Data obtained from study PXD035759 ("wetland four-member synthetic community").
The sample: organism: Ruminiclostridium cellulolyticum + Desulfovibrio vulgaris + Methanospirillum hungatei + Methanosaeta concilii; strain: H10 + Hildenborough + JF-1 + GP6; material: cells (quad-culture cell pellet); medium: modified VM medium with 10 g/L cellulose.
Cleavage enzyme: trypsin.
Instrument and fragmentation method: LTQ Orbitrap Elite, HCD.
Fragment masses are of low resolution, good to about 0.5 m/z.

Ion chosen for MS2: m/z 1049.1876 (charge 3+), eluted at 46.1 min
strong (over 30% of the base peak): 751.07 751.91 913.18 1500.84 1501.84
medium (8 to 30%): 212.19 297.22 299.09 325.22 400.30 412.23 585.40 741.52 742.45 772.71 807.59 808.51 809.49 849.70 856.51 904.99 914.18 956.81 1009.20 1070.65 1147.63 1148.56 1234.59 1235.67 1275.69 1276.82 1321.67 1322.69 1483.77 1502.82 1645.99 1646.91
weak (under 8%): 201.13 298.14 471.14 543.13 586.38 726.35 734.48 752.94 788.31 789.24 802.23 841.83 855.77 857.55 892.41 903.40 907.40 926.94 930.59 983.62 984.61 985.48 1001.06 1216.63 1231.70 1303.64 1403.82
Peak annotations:
- 400.30: y4
- 585.40: y6
- 741.52: y8
- 856.51: y9
- 984.61: y10
- 1147.63: y11
- 1275.69: y12
- 1403.82: y13
- 1500.84: y14
- 751.07: y14++
- 807.59: y15++
- 913.18: y17++
- 956.81: y18++
- 1234.59: b13
- 1321.67: b14
- 1645.99: b17
- 1231.70: b24++
- 325.22: y3-H2O
- 1483.77: y14-NH3
- 212.19: b2-NH3
- 1216.63: b13-H2O
- 1303.64: b14-H2O
- 926.94: b19-H2O++
- 1148.56: y11 isotope
- 1235.67: b13 isotope
- 1276.82: y12 isotope
- 1501.84: y14 isotope
- 1646.91: b17 isotope
Best hit: DLSVSGTM(+15.99)LSGGISPNIPQQYQN(+0.98)GVNAGPVK - 65%; else DLSVSGTM(+15.99)LSGGISPNIPQQYQNGVN(+0.98)AGPVK - 15%; else DLSVSGTM(+15.99)LSGGISPNIPQQYQ(+0.98)NGVNAGPVK - 5%
The doubt is over which residue is modified.